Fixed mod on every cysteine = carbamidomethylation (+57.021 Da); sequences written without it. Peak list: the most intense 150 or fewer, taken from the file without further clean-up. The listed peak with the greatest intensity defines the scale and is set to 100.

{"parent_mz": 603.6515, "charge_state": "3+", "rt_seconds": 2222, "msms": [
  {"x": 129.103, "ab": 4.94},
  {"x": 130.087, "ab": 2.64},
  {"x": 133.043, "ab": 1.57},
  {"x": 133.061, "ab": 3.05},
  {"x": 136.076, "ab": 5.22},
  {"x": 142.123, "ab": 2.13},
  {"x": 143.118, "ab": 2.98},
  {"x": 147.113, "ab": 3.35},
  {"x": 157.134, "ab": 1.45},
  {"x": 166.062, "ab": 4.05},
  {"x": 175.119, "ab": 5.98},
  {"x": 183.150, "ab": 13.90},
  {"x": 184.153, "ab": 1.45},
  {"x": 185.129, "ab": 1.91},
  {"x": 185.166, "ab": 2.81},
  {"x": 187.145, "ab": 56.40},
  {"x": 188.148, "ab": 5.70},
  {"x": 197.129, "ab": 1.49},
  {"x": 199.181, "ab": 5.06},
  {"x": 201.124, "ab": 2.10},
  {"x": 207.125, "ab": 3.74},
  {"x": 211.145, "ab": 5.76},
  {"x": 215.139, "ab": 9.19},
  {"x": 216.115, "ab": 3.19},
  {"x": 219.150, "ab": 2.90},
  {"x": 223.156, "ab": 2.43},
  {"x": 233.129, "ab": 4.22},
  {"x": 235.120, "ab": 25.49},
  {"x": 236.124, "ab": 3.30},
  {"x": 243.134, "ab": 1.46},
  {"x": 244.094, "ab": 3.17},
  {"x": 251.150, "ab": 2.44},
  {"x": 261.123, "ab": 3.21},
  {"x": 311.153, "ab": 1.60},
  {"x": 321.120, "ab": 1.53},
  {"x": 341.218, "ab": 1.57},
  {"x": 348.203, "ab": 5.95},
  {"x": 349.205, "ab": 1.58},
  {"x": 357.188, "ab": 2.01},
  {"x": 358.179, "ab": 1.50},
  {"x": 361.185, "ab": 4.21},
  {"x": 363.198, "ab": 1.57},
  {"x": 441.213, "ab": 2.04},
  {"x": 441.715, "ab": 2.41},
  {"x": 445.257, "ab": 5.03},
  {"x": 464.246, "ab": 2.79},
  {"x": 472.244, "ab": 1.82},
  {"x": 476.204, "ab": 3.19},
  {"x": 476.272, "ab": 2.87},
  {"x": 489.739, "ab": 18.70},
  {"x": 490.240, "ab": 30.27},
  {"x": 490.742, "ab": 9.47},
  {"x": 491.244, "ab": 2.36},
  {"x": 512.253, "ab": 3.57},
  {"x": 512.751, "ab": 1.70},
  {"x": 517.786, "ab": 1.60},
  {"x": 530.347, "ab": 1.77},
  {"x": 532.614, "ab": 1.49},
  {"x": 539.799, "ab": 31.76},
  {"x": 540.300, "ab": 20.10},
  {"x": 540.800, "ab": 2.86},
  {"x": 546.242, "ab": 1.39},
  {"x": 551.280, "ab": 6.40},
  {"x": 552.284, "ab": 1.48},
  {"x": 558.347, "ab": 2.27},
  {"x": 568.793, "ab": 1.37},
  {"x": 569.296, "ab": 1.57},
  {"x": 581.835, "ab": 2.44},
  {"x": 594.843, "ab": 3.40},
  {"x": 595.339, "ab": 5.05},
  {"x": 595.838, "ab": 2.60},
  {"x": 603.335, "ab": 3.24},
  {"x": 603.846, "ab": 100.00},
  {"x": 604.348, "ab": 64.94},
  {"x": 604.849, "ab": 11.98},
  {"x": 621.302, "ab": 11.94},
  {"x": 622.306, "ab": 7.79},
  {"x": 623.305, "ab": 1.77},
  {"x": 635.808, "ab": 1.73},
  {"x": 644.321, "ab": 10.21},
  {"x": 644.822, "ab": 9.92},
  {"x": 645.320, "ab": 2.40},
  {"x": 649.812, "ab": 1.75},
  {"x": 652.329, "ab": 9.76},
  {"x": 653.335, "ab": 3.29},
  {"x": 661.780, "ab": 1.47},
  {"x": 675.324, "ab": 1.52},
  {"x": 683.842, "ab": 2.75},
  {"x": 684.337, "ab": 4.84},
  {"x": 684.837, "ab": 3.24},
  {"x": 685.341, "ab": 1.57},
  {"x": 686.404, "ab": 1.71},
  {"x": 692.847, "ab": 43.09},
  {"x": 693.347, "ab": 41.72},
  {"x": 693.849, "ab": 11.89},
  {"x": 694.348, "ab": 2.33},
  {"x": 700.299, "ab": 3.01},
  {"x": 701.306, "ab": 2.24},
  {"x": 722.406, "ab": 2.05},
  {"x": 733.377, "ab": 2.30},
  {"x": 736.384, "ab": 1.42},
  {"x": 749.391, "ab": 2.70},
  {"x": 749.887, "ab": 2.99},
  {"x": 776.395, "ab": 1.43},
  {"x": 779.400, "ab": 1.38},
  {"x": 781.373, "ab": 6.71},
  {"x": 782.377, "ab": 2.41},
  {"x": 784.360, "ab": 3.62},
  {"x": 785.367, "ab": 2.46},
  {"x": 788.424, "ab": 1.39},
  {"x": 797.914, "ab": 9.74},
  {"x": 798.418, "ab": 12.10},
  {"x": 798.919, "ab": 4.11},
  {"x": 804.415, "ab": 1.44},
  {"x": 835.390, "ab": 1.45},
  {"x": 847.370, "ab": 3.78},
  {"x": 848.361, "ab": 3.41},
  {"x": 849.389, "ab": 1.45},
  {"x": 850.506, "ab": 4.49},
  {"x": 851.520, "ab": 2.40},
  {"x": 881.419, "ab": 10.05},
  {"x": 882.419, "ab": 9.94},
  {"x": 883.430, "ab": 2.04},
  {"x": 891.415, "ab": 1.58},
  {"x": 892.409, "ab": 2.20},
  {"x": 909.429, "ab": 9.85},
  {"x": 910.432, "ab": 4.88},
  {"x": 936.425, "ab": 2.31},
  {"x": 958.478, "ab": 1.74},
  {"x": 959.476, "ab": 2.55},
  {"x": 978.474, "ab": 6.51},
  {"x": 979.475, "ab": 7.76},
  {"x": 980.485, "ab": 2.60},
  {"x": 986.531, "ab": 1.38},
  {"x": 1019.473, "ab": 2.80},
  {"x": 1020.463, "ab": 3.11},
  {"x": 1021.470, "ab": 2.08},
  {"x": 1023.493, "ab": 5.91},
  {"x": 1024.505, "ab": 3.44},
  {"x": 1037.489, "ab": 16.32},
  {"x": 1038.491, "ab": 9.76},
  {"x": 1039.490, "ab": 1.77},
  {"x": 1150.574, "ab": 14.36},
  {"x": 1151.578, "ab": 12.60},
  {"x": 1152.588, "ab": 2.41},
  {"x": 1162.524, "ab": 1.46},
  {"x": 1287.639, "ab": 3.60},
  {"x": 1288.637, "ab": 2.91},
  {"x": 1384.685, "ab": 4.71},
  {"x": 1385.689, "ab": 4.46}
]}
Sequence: TLPLPHIQQETSTSTR [90%]
Modified residues: none
Formula: C77H129N23O27
Monoisotopic mass: 1807.9428 Da
Mass error: -5.6 ppm
Protein match: BZIP domain-containing protein (FUG_LOCUS18572, A0A679PH60)
Protein positions: 132-147
Organism: Gibberella zeae
Order taken from the database: T1-L2, S14-T15
Fragment assignments: a2 at 187.145, y12++ at 692.847, y12++ isotope at 693.347, y9 at 1037.489, y10 at 1150.574, y10 isotope at 1151.578, y14++ isotope at 798.418, y12++ 2nd isotope at 693.849, y11++ at 644.321, y11++ isotope at 644.822, y8 at 909.429, y6 at 652.329, y9 isotope at 1038.491, y14++ at 797.914, b2 at 215.139, y7 at 781.373, y5 at 551.280, y1 at 175.119, LPH internal at 348.203, a2 isotope at 188.148, PLPH internal at 445.257, y8 isotope at 910.432, y12-NH3++ at 684.337, y12 at 1384.685, y12 isotope at 1385.689, y14++ 2nd isotope at 798.919, y11 at 1287.639, y6 isotope at 653.335, y12-NH3++ isotope at 684.837, y9-NH3 at 1020.463, y13++ isotope at 749.887, y11 isotope at 1288.637, y9-H2O at 1019.473, y4 at 464.246, y12-H2O++ at 683.842, y13++ at 749.391, y7 isotope at 782.377, y10 2nd isotope at 1152.588, y11++ 2nd isotope at 645.320, y12++ 3rd isotope at 694.348, y8-NH3 at 892.409, y9-NH3 isotope at 1021.470, y9 2nd isotope at 1039.490, y11-NH3++ at 635.808, PLPHIQ internal at 686.404, LPH internal isotope at 349.205, y8-H2O at 891.415, y3 at 363.198, y12-NH3++ 2nd isotope at 685.341, b2-H2O at 197.129, y5 isotope at 552.284
Probable co-eluting peptide: IIPPYPYGER [z=2] - y3 at 361.185, y5 at 621.302, y6 at 784.360, y7 at 881.419, y8 at 978.474

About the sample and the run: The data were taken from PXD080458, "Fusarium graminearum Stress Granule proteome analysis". Taxon: Fusarium graminearum. Conditions of this sample: extract: stress granule-enriched fraction. The protease used was trypsin. Analysis was carried out on Q Exactive.